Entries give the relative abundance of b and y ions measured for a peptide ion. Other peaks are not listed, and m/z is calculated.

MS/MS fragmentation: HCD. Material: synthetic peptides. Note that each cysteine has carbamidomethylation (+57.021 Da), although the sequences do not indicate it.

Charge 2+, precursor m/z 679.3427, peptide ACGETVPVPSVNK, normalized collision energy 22
147.113=38 y1
232.075=186 b2
261.156=48 y2
289.096=42 b3
418.139=128 b4
519.187=46 b5
544.309=401 y5
618.255=353 b6
643.824=32 y12^2
740.430=999 y7
814.376=107 b8
839.499=92 y8
911.429=32 b9
940.546=142 y9
1069.589=26 y10
1126.610=166 y11

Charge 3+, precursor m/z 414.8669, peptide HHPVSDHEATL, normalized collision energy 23
132.102=622 y1
138.066=17 b2^2
233.150=237 y2
236.127=90 b4^2
275.125=808 b2
279.643=30 b5^2
337.156=21 b6^2
343.161=54 y6^2
405.686=191 b7^2
470.207=614 b8^2
484.738=58 y9^2
505.726=999 b9^2
556.249=752 b10^2
673.305=64 b6
772.347=136 y7
810.364=32 b7

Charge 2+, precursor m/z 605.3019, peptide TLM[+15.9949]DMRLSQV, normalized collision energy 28
118.086=68 y1
215.139=308 b2
246.145=58 y2
333.177=42 y3
362.174=32 b3
477.201=35 b4
482.733=25 b8^2
498.236=109 y8^2
546.762=55 b9^2
554.778=65 y9^2
602.362=81 y5
733.403=189 y6
764.343=98 b6
848.429=462 y7
877.427=98 b7
964.459=181 b8
995.465=999 y8
1092.518=89 b9
1108.549=33 y9